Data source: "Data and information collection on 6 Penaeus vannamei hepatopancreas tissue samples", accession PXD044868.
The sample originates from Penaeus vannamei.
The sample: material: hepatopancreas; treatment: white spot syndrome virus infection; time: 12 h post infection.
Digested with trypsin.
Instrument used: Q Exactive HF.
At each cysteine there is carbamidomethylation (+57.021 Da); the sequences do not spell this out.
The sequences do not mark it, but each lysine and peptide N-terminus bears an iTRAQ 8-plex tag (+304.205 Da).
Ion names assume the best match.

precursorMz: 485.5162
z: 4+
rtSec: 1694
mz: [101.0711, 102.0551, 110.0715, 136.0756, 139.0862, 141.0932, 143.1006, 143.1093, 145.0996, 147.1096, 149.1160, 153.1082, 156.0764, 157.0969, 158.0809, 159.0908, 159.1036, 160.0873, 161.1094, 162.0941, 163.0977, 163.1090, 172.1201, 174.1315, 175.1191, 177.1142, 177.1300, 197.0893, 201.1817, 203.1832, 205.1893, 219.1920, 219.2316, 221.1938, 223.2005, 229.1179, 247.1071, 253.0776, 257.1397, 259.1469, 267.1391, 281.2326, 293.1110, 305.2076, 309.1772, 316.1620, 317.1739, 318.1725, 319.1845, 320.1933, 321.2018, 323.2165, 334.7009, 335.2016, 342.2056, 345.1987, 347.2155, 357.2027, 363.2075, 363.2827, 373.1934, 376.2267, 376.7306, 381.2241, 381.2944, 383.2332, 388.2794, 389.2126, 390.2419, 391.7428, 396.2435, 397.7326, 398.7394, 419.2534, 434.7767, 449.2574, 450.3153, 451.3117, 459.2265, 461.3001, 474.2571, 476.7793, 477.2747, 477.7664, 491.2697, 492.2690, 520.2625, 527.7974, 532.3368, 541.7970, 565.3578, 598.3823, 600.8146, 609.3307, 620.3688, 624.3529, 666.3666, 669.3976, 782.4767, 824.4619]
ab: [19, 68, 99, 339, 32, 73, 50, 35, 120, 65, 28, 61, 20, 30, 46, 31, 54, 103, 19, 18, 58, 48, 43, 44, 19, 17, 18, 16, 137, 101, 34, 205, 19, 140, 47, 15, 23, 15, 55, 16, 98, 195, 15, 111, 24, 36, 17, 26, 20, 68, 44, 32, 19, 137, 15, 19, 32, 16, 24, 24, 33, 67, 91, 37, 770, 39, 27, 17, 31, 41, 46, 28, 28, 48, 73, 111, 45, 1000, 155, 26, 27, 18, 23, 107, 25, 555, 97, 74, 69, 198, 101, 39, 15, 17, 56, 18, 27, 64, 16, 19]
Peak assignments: y1 +K (451.3117); y2 +N (565.3578); b1 +N (419.2534); b2 +L (532.3368); b3 +H (669.3976); b3++ (335.2016); b4 +I (782.4767); b4++ (391.7428); b5++ +D (449.2574); b6++ +G (477.7664); b7++ +Q (541.7970); b4-NH3++ (383.2332); imm(Q) (101.0711); imm(E) (102.0551); imm(H) (110.0715); imm(Y) (136.0756)
Putative peptide: NLHIDGQYENK
Confidence in the match: very high
Elemental formula: C71[13C]14H135N23[15N]2O26 | Theoretical neutral mass: 1938.0420 Da | Precursor error: -3.3 ppm | Share of listed intensity explained: 32% | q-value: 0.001 | Stretches of unproven order: Y8-E9